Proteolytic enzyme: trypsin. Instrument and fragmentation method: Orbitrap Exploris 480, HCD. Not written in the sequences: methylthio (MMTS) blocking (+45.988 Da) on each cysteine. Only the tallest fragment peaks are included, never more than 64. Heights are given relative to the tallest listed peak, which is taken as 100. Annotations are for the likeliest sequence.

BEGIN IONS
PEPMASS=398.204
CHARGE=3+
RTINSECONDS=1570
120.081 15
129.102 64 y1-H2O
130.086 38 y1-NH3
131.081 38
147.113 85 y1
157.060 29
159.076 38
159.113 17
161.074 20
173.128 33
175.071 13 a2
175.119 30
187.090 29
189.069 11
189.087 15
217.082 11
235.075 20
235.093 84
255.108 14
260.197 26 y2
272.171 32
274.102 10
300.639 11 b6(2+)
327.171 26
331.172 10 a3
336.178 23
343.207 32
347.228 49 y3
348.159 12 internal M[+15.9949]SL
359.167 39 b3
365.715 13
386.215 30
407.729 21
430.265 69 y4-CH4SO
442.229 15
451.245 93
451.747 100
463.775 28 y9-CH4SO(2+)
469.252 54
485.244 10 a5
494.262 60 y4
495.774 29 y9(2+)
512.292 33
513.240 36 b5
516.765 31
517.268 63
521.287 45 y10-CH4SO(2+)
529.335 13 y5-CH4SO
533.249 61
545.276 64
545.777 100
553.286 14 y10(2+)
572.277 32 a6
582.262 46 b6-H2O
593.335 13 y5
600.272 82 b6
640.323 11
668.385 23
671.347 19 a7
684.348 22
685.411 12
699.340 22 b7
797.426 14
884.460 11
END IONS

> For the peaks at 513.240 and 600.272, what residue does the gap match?
The residue matching the gap of 87.032 is serine (S), residue mass 87.032.

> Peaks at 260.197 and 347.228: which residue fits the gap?
Subtraction gives 87.031, which matches the residue mass of serine (S) (87.032).

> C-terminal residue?
K, lysine.

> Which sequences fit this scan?
* SDRPGSVM[+15.9949]SLK: secure, 99%

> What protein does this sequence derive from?
DUF4005 domain-containing protein (AXG93_1062s1190, A0A176W4N4), residues 672 to 682 (shared; other genes: 1).

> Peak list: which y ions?
y1, y2, y3, y4, y5, y9 and y10.